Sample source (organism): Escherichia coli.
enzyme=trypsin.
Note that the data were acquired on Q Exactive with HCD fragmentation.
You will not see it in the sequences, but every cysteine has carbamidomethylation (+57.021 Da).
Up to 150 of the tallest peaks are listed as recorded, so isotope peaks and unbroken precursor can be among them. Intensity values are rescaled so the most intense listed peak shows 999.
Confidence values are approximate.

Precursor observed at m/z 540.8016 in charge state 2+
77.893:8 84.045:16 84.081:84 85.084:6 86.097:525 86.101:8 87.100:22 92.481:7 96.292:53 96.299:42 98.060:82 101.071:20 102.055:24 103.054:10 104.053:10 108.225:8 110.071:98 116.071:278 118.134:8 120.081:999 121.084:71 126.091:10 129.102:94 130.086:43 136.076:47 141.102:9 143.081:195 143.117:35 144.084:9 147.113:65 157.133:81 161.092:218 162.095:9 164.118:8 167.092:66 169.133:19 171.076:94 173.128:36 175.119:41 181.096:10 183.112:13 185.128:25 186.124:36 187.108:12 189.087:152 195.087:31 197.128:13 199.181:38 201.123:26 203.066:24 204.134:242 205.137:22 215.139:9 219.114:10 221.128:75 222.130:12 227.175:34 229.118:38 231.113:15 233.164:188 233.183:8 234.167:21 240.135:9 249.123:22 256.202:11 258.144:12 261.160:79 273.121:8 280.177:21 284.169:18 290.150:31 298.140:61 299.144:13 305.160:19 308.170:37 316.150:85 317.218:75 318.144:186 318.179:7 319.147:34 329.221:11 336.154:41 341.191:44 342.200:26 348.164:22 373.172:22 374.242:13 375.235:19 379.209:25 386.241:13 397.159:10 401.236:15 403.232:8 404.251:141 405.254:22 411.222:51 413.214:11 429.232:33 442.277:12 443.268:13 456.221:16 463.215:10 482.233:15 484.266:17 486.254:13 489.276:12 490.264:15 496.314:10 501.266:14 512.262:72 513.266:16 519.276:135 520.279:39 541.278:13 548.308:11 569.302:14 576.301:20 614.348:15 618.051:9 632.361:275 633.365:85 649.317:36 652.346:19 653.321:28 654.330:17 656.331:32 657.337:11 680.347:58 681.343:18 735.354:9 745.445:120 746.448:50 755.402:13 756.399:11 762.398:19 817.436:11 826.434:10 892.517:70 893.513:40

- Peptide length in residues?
  It has 10 residues.

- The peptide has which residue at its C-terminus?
  K = lysine.

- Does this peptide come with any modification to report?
  Modifications to report: none.

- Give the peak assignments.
  147.113 y(1) +K
204.134 y(2) +G
317.218 y(3) +L
404.251 y(4) +S
519.276 y(5) +D
632.361 y(6) +L
745.445 y(7) +L
892.517 y(8) +F
189.087 b(2) +ST
336.154 b(3) +F
129.102 y(1)-H2O
130.086 y(1)-NH3
186.124 y(2)-H2O
187.108 y(2)-NH3
386.241 y(4)-H2O
501.266 y(5)-H2O
614.348 y(6)-H2O
308.170 y(6)-NH3^2
171.076 b(2)-H2O
318.144 b(3)-H2O
161.092 a(2)
173.128 int(SL-CO)
183.112 int(SL-H2O)
199.181 int(LL-CO)
201.123 int(SL)
203.066 int(DS)
221.128 int(TF-CO)
227.175 int(LL)
229.118 int(LD)
231.113 int(TF-H2O)
233.164 int(FL-CO)
240.135 int(SLG-H2O)
249.123 int(TF)
258.144 int(SLG)
261.160 int(FL)
298.140 int(LDS-H2O)
316.150 int(LDS)
342.200 int(LLD)
373.172 int(DSLG)
374.242 int(FLL)
429.232 int(LLDS)
84.081 K-NH3 immonium
86.097 L/I immonium
120.081 F immonium
85.084 K-NH3 immonium iso1
87.100 L/I immonium iso1
121.084 F immonium iso1
162.095 a(2) iso1
205.137 y(2) iso1
222.130 int(TF-CO) iso1
234.167 int(FL-CO) iso1
299.144 int(LDS-H2O) iso1
319.147 b(3)-H2O iso1
405.254 y(4) iso1
520.279 y(5) iso1
633.365 y(6) iso1
746.448 y(7) iso1

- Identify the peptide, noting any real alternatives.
  1) STFLLDSLGK (0.99)

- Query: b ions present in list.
  b2 and b3.

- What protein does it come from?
  Metalloprotease PmbA (pmbA, P0AFK1), residues 273 to 282.

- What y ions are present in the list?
  y1, y2, y3, y4, y5, y6, y7 and y8.

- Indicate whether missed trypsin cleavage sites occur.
  Zero missed sites.